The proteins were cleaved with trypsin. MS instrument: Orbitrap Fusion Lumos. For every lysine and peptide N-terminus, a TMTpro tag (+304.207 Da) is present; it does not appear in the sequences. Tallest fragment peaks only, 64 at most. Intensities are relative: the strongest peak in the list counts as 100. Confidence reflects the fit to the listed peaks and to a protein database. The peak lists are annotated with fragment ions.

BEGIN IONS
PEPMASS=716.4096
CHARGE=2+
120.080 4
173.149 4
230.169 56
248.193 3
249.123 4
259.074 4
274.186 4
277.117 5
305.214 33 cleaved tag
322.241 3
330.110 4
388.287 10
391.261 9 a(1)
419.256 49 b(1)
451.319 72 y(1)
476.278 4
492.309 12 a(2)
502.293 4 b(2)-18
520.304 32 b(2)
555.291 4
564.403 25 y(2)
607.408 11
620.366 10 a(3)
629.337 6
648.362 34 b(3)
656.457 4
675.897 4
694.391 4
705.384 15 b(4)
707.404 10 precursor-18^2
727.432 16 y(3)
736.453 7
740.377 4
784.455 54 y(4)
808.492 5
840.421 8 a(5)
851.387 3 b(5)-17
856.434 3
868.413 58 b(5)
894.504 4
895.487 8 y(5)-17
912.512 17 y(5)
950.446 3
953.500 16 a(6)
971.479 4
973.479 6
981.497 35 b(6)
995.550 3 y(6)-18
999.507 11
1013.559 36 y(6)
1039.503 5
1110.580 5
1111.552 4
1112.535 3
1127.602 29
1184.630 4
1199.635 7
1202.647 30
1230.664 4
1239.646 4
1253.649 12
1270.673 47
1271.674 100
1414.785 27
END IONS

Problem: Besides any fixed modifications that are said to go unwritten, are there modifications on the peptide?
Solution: Yes. Modification(s): dioxidation on M5.

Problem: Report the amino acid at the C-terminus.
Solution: Residue: lysine (K).

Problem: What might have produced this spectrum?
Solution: NTQGM[+31.9898]LK
Estimated confidence: fairly high

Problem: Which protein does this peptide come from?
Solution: Myosin-4 (Myh4, Q5SX39), residues 1649 to 1655.

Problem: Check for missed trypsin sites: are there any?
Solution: None.

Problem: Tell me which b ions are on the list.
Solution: b1, b2, b3, b4, b5 and b6.

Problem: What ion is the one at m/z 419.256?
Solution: mz=419.256; ion=b(1); description=the first residue (N), charge 1+